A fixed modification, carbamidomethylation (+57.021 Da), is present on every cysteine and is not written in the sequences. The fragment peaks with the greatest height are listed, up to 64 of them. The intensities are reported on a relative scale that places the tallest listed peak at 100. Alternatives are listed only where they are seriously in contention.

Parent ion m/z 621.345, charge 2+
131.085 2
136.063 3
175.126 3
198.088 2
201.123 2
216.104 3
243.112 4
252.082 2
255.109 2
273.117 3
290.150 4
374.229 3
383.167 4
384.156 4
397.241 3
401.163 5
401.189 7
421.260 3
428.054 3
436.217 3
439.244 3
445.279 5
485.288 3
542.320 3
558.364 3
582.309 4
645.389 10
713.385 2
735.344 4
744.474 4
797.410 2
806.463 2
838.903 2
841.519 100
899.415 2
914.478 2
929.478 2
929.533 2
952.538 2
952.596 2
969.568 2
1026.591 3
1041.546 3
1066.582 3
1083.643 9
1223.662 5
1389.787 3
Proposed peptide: SAGGQPVSLANLK
ID confidence: very high
Other possibilities: none close
PTMs: none; Chemical formula: C53H92N16O18; Calculated mass: 1240.6776 Da; Intensity explained: 65%; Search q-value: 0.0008; From protein: Tryptophanase (tnaA, Q8XB34); Measured neutral mass: 1240.675 Da; Residues the ladder does not order: S1-A2, A10-K13
Peak identities: b3-H2O at 198.088, int SL at 201.123, b4-H2O at 255.109, b4 at 273.117, b5-H2O at 383.167, b5-NH3 at 384.156, int PVSL at 397.241, y8^2 at 421.260, y4 at 445.279, y9^2 at 485.288, y11^2 at 542.320, y5 at 558.364, y6 at 645.389, y7 at 744.474, b9 at 797.410, y8 at 841.519, y9-NH3 at 952.538, y9 at 969.568, y10 at 1026.591, y11-NH3 at 1066.582

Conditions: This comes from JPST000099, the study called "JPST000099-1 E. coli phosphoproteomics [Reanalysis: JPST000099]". The sample was taken from Escherichia coli. Conditions of this sample: extract: phosphopeptide enrichment. The digesting enzyme was trypsin. Acquired on TripleTOF 5600.